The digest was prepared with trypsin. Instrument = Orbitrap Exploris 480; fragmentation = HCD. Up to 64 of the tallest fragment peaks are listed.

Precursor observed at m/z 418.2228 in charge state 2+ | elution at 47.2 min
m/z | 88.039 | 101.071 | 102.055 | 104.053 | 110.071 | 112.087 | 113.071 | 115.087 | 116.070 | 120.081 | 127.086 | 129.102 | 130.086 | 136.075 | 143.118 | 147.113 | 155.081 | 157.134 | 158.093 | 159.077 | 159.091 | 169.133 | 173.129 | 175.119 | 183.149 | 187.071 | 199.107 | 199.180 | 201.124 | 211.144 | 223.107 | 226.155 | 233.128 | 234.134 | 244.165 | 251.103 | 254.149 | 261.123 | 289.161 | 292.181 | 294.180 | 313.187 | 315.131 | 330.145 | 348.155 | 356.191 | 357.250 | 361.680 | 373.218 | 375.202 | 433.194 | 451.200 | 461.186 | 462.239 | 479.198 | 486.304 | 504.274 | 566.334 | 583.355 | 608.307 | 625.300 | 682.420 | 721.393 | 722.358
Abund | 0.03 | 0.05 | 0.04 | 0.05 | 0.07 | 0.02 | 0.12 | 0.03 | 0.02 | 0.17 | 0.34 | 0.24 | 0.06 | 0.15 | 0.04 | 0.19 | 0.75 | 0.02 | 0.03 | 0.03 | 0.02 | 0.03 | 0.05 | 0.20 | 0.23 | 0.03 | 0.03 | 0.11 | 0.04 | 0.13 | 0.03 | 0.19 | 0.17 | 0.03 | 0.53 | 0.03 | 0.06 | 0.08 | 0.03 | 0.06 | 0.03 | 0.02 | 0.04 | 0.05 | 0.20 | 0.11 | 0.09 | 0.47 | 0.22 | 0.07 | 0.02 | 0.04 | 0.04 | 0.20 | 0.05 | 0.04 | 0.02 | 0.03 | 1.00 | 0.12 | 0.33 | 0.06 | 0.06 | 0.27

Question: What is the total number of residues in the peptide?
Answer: It has 7 residues.

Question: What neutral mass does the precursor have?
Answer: That works out to 834.431 Da: (m/z − 1.00728) × 2.

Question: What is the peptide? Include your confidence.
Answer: LPYSMPK [firm]

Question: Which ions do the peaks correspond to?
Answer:
  244.165 y2
  361.680 y6(2+)
  625.300 y5
  722.358 y6
  129.102 y1-H2O
  183.149 a2
  348.155 internal PYS
  462.239 y4
  226.155 y2-H2O
  147.113 y1
  136.075 imm(Y)
  211.144 b2
  375.202 y3
  130.086 y1-NH3
  104.053 imm(M)
  330.145 internal PYS-H2O
  479.198 internal PYSM
  223.107 y4-NH3(2+)

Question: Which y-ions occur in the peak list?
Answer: y1, y2, y3, y4, y5 and y6.